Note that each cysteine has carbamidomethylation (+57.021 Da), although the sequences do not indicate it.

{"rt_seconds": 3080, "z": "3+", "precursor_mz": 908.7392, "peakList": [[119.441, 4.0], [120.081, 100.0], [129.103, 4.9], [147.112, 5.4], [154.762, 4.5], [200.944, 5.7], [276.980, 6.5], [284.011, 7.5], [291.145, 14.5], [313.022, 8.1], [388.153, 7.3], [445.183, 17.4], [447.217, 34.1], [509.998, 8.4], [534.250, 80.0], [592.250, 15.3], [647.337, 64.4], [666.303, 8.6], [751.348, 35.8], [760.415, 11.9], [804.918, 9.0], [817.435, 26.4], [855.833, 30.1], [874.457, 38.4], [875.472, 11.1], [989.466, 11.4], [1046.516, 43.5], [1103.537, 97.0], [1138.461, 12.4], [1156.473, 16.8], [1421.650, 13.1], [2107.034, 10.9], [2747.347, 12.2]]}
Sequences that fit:
- SFGGGGFGGGGFGGGFGGGFGGDGGLLSGNEK | 90%
Mods: none | Theoretical neutral mass: 2723.2001 Da | Precursor mass error: -1.6 ppm | Residues the ladder does not order: S1-G15, G17-F20, G22-D23, G29-E31
Ion assignments: 120.081: imm(F), 129.103: y1-H2O+, 147.112: y1+, 388.153: b5-H2O+, 445.183: b6-H2O+, 447.217: y4+, 534.250: y5+, 592.250: b7-H2O+, 647.337: y6+, 760.415: y7+, 817.435: y8+, 874.457: y9+, 1046.516: y11+, 1103.537: y12+, 1138.461: b15-H2O+, 1156.473: b15+, 1421.650: y16+

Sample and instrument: This one is from Homo sapiens. Fragmentation: HCD.